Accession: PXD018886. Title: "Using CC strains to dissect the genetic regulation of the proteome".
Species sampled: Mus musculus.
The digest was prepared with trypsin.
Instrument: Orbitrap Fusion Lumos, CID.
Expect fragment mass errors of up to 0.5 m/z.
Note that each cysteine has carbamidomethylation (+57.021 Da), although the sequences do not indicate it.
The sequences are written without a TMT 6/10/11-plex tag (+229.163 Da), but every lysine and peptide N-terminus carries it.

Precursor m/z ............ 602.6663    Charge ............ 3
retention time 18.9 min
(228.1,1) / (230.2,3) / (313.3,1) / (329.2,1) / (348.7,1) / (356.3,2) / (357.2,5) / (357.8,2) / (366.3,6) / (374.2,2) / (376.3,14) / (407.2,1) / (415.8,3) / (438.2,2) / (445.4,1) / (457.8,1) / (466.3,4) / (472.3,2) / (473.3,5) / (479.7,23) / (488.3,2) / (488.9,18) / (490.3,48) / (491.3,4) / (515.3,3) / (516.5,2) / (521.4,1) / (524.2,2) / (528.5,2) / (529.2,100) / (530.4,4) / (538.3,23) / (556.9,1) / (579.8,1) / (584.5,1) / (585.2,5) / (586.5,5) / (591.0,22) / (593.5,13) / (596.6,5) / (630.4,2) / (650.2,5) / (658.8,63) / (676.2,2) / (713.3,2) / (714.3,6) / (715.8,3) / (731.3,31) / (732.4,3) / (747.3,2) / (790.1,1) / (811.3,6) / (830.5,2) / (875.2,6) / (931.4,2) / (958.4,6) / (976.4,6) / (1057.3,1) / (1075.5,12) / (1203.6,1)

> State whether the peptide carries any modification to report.
Negative.

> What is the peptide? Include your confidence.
{"GMEEAQTVQLNK": "99%"}

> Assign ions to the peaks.
529.2 = b3-H2O or b8-H2O(2+); 658.8 = b10(2+); 490.3 = y2; 731.3 = y4; 538.3 = b8(2+); 479.7 = b7-H2O(2+); 488.9 = b7(2+); 376.3 = y1; 593.5 = b9-H2O(2+); 1075.5 = b8; 958.4 = b7-H2O; 714.3 = y4-NH3; 976.4 = b7; 366.3 = y4(2+); 596.6 = prec-H2O(3+); 473.3 = y2-NH3; 466.3 = y6(2+); 491.3 = y2 isotope; 715.8 = b11(2+); 415.8 = y5(2+); 732.4 = y4 isotope; 830.5 = y5; 747.3 = b5; 1203.6 = b9

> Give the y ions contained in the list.
y1, y2, y4, y5 and y6.

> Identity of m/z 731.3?
The annotation at m/z 731.3 is y4, which stands for the last 4 residues (QLNK), charge 1+.

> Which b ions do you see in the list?
b5, b7, b8, b9, b10 and b11.